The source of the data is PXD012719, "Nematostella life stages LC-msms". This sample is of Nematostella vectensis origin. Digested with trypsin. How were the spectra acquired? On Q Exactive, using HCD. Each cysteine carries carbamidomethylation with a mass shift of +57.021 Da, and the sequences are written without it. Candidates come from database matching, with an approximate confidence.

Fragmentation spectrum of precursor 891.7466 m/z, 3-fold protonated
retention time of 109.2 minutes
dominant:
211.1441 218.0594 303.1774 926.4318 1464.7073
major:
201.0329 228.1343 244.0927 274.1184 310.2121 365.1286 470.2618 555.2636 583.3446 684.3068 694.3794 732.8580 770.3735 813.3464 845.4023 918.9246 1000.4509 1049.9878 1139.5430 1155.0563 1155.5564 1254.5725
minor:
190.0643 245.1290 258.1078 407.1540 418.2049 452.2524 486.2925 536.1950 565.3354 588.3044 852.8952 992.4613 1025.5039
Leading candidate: GCFPIVYDQEPLDNVLEEHDQR
Reliability: very strong, 99%
Elemental formula: C116H173N31O40S
Theoretical neutral mass: 2672.2177 Da
Error: +0.1 ppm
Explained intensity: 81%
Bond coverage: 15 of 21
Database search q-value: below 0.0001
Species: Nematostella vectensis
Marked peaks: 303.18 (y2) | 418.20 (y3) | 555.26 (y4) | 684.31 (y5) | 813.35 (y6) | 926.43 (y7) | 1025.50 (y8) | 1139.54 (y9) | 1254.57 (y10) | 1464.71 (y12) | 732.86 (y12 2+) | 918.92 (y15 2+) | 1000.45 (y16 2+) | 1049.99 (y17 2+) | 1155.06 (y19 2+) | 770.37 (y19 3+) | 218.06 (b2) | 365.13 (b3) | 852.90 (y14-NH3 2+) | 190.06 (a2) | 211.14 (int. PI) | 244.09 (int. DQ) | 245.13 (int. FP) | 258.11 (int. QE) | 310.21 (int. PIV) | 407.15 (int. YDQ) | 536.20 (int. YDQE) | 588.30 (int. PIVYD) | 1155.56 (y19 2+ isotope)